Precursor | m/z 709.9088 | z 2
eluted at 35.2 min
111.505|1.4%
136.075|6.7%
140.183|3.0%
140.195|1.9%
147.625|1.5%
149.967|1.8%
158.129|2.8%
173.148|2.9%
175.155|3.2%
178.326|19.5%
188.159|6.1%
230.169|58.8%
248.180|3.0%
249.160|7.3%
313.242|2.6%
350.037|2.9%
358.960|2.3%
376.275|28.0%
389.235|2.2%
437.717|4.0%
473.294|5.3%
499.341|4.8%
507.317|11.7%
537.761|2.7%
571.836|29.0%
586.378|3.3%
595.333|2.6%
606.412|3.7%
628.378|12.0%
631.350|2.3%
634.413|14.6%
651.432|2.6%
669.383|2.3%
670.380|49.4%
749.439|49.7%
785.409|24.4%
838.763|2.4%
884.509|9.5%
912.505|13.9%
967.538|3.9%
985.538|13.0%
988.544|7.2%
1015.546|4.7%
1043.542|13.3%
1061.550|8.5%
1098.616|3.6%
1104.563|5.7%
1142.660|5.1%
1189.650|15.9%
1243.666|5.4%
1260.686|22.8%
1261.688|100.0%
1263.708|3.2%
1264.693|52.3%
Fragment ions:
- y1 +K[+229.1629], 376.275
- y2 +M, 507.317
- y3 +Y, 670.380
- y4 +D, 785.409
- y5 +K[+229.1629], 1142.660
- y5++, 571.836
- y6++ +I, 628.378
- b3 +YIK[+229.1629], 634.413
- b4 +D, 749.439
- b5 +Y, 912.505
- b6 +M, 1043.542
- a2, 249.160
- a3, 606.412
- a5, 884.509
- a6, 1015.546
- IK[+229.1629]D internal, 586.378
- Imm-Y, 136.075
- cleaved tag, 230.169
Proposed sequence: YIK[+229.1629]DYMK[+229.1629]
Certainty: firm
Close rivals: n/a
Modifications: a TMT 6/10/11-plex tag on K3 and a TMT 6/10/11-plex tag on K7
Molecular formula: C61[13C]8H109N11[15N]2O16S
Calculated monoisotopic mass: 1417.8045 Da
Precursor mass error: -1.0 ppm
Explained intensity: 51%
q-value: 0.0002
Measured neutral mass: 1417.803 Da

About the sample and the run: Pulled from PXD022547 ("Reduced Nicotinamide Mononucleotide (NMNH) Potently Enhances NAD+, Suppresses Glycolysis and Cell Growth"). Taxon: Homo sapiens. Sample details: material: cultured cells. Enzyme: trypsin. Mass spectrometer: Orbitrap Fusion Lumos. Fragmentation method: HCD.